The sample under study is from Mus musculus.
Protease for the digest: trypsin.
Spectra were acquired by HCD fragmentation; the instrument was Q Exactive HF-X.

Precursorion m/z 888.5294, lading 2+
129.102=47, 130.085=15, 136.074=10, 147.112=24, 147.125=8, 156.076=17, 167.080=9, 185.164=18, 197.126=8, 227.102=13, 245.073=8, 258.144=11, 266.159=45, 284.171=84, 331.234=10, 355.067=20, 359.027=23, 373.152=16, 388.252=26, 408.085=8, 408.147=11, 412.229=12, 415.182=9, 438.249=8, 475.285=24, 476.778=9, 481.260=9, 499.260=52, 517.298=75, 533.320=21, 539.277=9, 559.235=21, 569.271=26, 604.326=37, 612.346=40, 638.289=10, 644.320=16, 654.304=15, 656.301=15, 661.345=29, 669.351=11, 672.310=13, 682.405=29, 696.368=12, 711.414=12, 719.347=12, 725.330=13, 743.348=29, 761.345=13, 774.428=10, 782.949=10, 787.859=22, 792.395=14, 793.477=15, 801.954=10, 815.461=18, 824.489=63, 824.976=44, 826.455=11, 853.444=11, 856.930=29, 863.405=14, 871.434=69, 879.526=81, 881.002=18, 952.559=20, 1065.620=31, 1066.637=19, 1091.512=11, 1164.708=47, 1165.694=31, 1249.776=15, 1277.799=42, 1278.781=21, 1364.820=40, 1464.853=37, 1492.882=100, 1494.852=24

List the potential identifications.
{"IVAEIRGNVLVLSQHK": 0.99}

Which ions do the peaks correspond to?
y1-H2O (129.102) | y1-NH3 (130.085) | y1 (147.112) | a2 (185.164) | y2-H2O (266.159) | y2 (284.171) | y3 (412.229) | b9^2+ (476.778) | y4-H2O (481.260) | y4 (499.260) | b10^2+ (533.320) | y5 (612.346) | y12^2+ (682.405) | y6 (711.414) | b15^2+ (815.461) | y7 (824.489) | p-H2O^2+ (879.526) | b9 (952.559) | b10 (1065.620) | b11 (1164.708) | b12 (1277.799) | b13 (1364.820) | b14 (1492.882)

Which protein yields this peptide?
Pumilio homolog 1 (Pum1, Q80U78), residues 1064 to 1079.

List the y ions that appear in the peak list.
y1, y2, y3, y4, y5, y6, y7 and y12.